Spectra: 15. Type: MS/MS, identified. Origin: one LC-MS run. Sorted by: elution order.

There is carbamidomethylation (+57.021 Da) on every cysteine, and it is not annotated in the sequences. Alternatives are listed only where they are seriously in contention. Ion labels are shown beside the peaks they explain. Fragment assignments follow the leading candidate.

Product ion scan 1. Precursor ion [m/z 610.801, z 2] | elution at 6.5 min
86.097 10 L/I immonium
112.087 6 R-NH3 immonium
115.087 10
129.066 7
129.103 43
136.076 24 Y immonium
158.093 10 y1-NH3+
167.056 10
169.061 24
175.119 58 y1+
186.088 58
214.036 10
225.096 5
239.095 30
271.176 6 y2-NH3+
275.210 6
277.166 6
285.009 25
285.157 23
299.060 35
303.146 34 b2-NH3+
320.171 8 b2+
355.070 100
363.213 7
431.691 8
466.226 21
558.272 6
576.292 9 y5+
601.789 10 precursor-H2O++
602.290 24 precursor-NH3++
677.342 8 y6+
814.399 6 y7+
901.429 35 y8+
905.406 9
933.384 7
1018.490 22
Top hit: YRSHTCGALR
Est. probability: 99%

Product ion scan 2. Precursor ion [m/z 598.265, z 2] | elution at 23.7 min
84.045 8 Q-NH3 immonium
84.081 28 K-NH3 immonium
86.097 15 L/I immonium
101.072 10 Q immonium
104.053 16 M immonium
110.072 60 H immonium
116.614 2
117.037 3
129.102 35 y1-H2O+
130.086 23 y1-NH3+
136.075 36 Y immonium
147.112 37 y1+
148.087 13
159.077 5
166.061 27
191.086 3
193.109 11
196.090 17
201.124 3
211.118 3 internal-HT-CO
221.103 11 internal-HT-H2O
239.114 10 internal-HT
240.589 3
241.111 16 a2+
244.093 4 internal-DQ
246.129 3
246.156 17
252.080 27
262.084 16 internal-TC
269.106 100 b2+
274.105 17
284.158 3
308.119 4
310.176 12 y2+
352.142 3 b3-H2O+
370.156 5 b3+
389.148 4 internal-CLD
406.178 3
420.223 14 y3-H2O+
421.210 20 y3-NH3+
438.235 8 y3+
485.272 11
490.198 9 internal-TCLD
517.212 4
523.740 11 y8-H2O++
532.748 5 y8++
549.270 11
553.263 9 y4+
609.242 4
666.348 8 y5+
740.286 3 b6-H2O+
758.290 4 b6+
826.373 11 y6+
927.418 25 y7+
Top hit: MHTCLDQYK
Est. probability: 99%

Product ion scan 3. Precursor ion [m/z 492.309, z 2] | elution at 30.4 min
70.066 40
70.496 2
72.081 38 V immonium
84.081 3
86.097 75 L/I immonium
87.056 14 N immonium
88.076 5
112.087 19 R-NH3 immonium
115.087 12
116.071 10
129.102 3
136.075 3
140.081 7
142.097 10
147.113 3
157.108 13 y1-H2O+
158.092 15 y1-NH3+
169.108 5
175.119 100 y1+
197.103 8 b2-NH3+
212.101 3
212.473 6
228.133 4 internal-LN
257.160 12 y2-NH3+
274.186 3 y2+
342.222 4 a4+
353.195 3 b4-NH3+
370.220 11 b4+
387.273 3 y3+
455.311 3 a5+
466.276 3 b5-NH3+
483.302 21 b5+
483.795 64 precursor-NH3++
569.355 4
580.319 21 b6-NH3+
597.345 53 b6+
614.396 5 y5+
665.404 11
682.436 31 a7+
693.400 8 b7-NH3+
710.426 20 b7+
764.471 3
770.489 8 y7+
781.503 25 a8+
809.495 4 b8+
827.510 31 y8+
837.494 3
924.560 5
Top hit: RGGVLNIVR
Est. probability: 99%

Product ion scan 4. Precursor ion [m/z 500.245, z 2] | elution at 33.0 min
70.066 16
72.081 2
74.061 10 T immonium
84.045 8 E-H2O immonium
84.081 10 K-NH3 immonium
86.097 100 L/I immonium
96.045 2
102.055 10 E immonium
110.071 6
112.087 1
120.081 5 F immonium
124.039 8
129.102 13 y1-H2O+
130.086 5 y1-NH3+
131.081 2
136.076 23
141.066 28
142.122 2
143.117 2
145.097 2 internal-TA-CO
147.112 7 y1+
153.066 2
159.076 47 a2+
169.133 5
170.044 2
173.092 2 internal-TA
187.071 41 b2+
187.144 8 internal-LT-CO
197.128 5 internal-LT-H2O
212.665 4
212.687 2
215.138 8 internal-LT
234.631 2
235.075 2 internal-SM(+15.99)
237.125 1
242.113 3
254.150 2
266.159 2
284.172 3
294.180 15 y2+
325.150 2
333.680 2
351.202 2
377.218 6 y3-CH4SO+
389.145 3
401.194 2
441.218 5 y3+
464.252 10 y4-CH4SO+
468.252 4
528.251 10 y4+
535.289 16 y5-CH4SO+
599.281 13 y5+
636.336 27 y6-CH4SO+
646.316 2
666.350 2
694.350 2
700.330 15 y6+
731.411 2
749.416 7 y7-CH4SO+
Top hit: GELTASM(+15.99)FK
Est. probability: 99%

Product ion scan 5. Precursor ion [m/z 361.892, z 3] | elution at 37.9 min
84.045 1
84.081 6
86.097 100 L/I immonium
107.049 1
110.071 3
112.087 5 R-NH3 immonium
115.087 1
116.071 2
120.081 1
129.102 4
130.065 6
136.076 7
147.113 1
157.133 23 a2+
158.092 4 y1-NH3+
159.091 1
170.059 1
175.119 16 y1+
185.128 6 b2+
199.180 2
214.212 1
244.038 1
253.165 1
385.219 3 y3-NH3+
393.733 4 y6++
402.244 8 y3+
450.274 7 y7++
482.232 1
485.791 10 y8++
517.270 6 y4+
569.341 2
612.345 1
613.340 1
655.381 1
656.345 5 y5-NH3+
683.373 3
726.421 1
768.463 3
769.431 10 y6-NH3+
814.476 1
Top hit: IAIIRDNLR
Est. probability: 99%

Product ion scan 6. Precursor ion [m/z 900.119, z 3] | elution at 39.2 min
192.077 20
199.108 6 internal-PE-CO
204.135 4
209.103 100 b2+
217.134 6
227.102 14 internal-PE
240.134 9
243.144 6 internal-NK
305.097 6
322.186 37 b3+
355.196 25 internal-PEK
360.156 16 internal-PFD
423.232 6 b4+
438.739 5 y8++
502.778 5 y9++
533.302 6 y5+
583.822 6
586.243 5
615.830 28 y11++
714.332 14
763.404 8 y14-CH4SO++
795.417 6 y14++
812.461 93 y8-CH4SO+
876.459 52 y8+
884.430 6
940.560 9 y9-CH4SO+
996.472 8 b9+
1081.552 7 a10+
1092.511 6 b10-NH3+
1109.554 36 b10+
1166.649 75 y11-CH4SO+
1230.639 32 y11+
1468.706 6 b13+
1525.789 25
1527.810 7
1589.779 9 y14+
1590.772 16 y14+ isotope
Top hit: AHITCNKNGIPFDPEKPM(+15.99)VTSGIR
Est. probability: 90%

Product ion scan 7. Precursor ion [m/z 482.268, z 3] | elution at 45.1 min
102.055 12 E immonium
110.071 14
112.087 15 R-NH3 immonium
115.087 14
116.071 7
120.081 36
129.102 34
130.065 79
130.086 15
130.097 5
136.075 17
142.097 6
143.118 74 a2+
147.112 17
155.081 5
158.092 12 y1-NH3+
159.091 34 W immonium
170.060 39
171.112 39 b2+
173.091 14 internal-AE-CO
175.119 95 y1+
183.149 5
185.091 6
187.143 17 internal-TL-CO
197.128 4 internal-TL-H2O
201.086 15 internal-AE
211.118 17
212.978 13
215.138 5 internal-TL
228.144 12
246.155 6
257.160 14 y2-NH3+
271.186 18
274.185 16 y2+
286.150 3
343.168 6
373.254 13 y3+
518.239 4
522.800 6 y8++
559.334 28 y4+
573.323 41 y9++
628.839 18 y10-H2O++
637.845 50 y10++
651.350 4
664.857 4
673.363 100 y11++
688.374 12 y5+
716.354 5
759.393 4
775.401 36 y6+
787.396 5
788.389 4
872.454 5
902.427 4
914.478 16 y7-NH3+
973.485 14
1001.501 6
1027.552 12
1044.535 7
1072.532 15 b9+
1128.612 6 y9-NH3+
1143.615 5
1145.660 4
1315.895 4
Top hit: VAETLRSEWVVR
Est. probability: 99%

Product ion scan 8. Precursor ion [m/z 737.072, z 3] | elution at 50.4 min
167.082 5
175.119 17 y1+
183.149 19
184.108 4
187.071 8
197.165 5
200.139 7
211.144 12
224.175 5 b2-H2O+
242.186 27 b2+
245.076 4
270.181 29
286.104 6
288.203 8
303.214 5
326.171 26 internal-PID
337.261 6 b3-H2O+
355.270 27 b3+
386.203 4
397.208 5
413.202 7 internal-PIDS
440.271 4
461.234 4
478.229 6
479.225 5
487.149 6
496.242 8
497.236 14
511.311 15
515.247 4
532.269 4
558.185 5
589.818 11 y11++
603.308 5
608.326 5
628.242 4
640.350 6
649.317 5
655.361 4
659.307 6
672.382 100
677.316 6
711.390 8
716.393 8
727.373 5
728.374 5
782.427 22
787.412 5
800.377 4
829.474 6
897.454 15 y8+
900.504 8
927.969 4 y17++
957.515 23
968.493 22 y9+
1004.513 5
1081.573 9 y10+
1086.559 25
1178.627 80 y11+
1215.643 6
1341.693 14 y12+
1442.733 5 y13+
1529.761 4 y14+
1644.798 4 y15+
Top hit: IKIPIDSTYPLARASEAHAR
Est. probability: 99%

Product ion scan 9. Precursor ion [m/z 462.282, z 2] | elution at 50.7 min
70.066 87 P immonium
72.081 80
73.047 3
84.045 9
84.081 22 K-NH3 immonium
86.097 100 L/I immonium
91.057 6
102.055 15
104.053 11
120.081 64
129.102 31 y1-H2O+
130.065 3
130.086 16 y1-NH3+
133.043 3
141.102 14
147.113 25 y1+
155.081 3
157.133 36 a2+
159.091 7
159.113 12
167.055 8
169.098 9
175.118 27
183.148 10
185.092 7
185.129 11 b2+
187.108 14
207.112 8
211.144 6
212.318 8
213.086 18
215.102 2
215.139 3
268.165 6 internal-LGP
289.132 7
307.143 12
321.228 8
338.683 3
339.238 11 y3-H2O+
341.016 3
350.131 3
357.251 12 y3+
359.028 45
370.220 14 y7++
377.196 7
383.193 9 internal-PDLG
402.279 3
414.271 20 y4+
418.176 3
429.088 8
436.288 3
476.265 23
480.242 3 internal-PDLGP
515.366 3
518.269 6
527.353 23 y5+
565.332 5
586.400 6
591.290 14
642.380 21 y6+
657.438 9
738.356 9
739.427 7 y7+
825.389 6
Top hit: LAPDLGPLK
Est. probability: 99%
Looks chimeric with: VSFDVAMR/2 at m/z 462.73, with y1+ 175.12, b2+ 187.11, y3+ 377.20, y4+ 476.27, y5+ 591.29, y6+ 738.36, y7+ 825.39

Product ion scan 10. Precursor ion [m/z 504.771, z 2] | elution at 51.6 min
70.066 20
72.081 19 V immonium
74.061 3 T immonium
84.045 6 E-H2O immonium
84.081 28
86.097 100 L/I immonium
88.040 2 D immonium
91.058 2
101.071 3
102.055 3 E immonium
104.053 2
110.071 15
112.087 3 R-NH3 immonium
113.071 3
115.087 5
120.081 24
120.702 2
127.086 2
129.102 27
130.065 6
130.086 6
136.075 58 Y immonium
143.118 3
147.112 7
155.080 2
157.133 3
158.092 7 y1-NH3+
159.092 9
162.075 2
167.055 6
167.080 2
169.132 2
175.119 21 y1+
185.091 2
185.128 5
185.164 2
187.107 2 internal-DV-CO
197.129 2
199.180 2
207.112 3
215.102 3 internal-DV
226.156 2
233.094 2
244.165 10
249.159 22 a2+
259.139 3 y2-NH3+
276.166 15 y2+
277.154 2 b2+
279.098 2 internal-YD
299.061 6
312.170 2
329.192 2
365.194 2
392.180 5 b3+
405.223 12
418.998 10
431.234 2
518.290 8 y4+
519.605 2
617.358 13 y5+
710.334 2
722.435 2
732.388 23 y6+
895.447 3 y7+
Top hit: LYDVLETR
Est. probability: 99%

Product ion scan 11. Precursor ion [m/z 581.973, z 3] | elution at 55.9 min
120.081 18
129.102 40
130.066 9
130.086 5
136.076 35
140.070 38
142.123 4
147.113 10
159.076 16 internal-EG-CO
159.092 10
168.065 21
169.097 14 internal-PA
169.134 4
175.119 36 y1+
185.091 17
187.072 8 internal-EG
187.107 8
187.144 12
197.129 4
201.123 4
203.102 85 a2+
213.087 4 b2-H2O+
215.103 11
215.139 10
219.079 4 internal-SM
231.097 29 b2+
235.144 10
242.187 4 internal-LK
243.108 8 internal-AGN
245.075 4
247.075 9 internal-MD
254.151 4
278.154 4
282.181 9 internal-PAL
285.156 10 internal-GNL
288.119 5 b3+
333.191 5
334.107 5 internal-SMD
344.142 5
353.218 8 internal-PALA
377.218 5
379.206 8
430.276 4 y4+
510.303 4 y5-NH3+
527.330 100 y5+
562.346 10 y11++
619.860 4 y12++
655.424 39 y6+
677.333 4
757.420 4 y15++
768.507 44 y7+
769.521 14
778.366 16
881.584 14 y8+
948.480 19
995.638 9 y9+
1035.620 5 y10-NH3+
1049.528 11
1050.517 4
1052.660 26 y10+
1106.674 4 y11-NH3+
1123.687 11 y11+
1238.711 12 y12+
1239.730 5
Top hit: TEGSMDAGNLLKPALAR
Est. probability: 99%

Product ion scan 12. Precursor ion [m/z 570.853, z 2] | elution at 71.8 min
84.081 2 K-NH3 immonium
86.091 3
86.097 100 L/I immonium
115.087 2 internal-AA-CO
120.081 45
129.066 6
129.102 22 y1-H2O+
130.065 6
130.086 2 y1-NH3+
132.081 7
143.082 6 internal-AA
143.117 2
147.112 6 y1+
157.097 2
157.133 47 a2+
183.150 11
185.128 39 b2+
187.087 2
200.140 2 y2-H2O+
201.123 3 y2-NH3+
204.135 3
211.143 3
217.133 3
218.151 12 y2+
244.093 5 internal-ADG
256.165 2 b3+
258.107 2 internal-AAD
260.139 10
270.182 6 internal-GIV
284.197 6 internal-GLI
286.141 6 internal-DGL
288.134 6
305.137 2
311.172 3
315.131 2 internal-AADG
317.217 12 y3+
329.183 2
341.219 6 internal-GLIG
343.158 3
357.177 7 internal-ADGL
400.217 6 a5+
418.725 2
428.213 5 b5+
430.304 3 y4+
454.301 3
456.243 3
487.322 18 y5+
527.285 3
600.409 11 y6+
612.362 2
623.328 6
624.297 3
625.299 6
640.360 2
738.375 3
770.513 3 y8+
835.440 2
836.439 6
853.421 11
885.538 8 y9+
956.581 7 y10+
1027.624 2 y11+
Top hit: IAADGLIGIVAK
Est. probability: 99%

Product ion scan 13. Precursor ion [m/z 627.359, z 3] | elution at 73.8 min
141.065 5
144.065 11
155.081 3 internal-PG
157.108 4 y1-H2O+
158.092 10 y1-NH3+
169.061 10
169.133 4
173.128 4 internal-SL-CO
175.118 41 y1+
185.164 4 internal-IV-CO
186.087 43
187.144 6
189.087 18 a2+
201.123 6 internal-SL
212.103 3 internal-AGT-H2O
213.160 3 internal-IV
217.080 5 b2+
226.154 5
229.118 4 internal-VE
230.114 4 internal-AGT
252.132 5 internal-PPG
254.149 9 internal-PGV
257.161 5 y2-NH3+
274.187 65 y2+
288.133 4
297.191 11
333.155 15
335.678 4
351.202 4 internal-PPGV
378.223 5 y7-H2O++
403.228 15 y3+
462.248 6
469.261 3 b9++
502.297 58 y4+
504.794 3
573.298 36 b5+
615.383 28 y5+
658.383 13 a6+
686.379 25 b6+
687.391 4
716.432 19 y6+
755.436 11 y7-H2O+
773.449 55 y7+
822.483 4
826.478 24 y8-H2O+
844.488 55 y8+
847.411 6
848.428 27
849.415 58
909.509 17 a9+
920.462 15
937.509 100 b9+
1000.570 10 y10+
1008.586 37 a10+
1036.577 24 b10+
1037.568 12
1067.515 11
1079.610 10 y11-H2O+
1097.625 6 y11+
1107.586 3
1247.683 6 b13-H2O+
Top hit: DTSLRLPPGVAGTIVEVR
Est. probability: 99%

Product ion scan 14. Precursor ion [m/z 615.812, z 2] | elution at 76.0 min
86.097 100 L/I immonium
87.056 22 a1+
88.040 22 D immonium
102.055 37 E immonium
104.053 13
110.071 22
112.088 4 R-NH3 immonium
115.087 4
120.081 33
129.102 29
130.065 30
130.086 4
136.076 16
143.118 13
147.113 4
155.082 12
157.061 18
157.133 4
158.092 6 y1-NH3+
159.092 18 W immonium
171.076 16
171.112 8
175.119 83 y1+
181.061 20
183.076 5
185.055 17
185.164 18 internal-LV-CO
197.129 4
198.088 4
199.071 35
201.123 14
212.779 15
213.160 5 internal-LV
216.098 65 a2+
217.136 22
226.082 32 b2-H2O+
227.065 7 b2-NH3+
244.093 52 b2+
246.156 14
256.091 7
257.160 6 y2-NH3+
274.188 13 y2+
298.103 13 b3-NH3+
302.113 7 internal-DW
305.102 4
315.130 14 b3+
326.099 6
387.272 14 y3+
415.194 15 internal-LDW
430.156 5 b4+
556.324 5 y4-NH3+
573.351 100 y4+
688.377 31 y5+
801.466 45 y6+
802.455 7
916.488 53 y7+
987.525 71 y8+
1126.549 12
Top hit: NEADLDWLVR
Est. probability: 99%

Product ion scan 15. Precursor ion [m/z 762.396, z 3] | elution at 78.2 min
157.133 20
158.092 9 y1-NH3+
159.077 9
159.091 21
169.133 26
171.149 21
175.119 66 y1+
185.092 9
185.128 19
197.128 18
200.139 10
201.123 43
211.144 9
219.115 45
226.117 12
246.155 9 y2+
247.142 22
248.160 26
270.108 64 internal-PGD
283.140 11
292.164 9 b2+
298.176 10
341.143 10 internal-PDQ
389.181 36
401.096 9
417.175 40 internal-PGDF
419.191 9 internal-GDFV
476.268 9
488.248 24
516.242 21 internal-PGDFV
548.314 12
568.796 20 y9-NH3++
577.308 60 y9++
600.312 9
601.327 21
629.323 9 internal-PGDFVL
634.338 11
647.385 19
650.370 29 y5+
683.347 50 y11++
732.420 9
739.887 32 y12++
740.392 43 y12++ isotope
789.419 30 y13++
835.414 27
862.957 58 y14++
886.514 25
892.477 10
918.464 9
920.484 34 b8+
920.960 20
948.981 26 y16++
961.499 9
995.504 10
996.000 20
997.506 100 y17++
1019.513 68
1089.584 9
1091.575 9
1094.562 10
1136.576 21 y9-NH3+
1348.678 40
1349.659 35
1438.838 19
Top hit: YKPGDFVLPDQFIDRTFAR
Est. probability: 99%

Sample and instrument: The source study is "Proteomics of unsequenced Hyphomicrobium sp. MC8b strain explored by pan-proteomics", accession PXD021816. The sample was prepared from Hyphomicrobium sp. MC8b. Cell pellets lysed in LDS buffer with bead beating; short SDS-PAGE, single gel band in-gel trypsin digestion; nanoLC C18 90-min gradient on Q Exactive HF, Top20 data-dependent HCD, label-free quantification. Recorded for this sample: strain: MC8b; material: cells; medium: mineral minimal medium; time: exponential phase; genome: PRJEB40967. Proteolysis: trypsin. The instrument used was Q Exactive HF.